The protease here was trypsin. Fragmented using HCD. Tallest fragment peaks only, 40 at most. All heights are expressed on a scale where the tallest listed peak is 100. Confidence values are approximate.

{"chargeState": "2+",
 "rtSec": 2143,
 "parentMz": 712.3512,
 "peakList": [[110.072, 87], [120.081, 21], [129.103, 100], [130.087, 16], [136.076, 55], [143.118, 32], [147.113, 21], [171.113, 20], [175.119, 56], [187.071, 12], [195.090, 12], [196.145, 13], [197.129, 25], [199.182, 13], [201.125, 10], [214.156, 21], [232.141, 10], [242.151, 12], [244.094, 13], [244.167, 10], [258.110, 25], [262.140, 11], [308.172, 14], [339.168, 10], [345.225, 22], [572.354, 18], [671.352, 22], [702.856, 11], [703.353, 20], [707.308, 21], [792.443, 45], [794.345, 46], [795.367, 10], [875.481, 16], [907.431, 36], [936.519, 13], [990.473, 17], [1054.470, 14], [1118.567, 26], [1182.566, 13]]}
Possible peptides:
1. QLDQM(ox)GYNIGIR [0.90]
Modifications: oxidation on M5; Chemical formula: C60H98N18O20S; Theoretical neutral mass: 1422.6925 Da; Share of listed intensity explained: 32%; Bond coverage: 5 of 11; Precursor neutral mass: 1422.688 Da; Order not fixed by the main ion series: Q1-L2, D3-M5, G6-Y7, N8-I9, G10-I11
Assignments:
m/z 136.08: Imm-Y
m/z 175.12: y(1)
m/z 214.16: a(2)
m/z 242.15: b(2)
m/z 339.17: b(3)-H2O
m/z 345.23: y(3)
m/z 572.35: y(5)
m/z 703.35: parent-H2O^2
m/z 792.44: y(7)
m/z 875.48: y(8)-CH4SO
m/z 1118.57: y(10)-CH4SO
m/z 1182.57: y(10)